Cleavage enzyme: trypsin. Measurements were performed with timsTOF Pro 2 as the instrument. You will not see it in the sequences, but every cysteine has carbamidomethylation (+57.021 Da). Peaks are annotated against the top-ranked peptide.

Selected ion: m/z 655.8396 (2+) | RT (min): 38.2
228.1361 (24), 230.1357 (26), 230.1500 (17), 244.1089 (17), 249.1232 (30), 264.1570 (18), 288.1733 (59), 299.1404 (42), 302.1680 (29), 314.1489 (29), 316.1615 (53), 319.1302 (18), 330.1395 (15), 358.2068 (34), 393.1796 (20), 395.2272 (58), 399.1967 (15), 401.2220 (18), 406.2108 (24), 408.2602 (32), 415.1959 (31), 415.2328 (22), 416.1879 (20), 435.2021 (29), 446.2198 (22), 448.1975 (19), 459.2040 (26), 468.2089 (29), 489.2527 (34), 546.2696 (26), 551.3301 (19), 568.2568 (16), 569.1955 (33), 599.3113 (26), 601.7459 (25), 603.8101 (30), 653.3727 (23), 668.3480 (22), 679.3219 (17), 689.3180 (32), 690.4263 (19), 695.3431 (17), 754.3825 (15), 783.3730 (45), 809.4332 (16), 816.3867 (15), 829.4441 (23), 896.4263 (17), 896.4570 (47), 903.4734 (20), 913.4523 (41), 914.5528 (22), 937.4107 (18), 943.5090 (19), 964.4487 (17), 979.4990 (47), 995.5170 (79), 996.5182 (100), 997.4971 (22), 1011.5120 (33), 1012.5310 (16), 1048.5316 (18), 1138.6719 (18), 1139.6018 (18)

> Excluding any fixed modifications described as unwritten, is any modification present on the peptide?
Yes, the following: oxidation on W2.

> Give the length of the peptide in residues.
A total of 11 residues.

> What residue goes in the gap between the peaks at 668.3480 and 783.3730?
With a residue mass of 115.0269, aspartate (D) matches the gap of 115.0250.

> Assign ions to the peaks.
288.17: a2
316.16: b2
358.21: y4
415.23: b3
489.25: y9-H2O++
599.31: y10++
668.35: y6
783.37: y7
896.46: y8
995.52: y9

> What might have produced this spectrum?
1. IW(+15.99)VLDYFGGPK - 90%

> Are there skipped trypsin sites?
None.